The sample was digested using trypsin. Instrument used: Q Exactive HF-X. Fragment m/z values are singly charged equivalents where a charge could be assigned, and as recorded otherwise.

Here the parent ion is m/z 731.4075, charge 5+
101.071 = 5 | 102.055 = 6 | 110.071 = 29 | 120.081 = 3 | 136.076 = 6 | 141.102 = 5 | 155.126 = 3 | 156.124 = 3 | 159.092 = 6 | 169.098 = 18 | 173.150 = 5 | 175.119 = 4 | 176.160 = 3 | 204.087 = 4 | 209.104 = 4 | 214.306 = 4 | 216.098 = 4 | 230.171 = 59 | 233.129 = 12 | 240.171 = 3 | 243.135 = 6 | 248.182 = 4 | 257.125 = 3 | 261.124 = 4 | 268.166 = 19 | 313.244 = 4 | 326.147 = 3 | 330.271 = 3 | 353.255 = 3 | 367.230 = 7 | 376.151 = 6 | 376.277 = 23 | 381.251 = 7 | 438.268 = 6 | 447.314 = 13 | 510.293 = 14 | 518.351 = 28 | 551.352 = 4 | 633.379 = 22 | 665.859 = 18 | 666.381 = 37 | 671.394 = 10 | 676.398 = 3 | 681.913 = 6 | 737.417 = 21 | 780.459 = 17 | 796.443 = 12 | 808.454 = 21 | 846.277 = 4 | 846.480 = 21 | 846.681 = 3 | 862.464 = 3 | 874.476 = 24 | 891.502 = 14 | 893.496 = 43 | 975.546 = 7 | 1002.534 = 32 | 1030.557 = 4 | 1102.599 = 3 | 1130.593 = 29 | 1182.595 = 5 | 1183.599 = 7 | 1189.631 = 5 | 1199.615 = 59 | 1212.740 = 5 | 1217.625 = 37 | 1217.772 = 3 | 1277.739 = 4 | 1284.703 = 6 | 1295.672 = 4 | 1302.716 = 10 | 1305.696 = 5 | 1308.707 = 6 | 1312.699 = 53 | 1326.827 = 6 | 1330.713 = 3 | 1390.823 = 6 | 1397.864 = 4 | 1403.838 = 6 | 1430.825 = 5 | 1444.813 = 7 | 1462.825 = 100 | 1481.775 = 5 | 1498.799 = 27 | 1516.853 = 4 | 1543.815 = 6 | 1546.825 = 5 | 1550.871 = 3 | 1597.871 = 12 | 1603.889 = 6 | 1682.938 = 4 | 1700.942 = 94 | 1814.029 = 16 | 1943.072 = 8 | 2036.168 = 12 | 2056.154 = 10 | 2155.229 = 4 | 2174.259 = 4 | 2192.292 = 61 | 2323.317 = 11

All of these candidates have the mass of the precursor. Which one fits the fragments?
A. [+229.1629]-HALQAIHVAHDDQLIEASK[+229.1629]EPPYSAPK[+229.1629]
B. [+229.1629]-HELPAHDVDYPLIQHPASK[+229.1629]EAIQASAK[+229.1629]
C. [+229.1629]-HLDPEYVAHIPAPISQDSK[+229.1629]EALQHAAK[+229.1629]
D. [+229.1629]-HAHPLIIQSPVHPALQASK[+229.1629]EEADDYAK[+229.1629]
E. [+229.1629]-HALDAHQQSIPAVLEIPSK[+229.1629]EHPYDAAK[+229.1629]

Candidate E. Count the b and y ions that match: 5 for A, 4 for B, 4 for C, 5 for D and 28 for E.

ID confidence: high, 99%
Peak identities:
376.277	y1
447.314	y2
518.351	y3
633.379	y4
796.443	y5
893.496	y6
1030.557	y7
1516.853	y9
1603.889	y10
1700.942	y11
1814.029	y12
1943.072	y13
2056.154	y14
2155.229	y15
2323.317	y17
367.230	b1
438.268	b2
551.352	b3
666.381	b4
737.417	b5
874.476	b6
1002.534	b7
1130.593	b8
1217.625	b9
1330.713	b10
665.859	b10(2+)
1498.799	b12
1597.871	b13
1682.938	y11-H2O
1199.615	b9-H2O
1312.699	b10-H2O
1481.775	b12-NH3
846.480	a6
1102.599	a8
1189.631	a9
1302.716	a10
141.102	int. PA-CO
169.098	int. PA
209.104	int. AH
216.098	int. QS
233.129	int. PY-CO
243.135	int. LE
257.125	int. QQ
261.124	int. PY
268.166	int. PAV
376.151	int. PYD
381.251	int. IPAV
510.293	int. PAVLE
671.394	int. PSK[+229.1629]E
808.454	int. PSK[+229.1629]EH
101.071	imm(Q)
102.055	imm(E)
110.071	imm(H)
136.076	imm(Y)
230.171	tag ion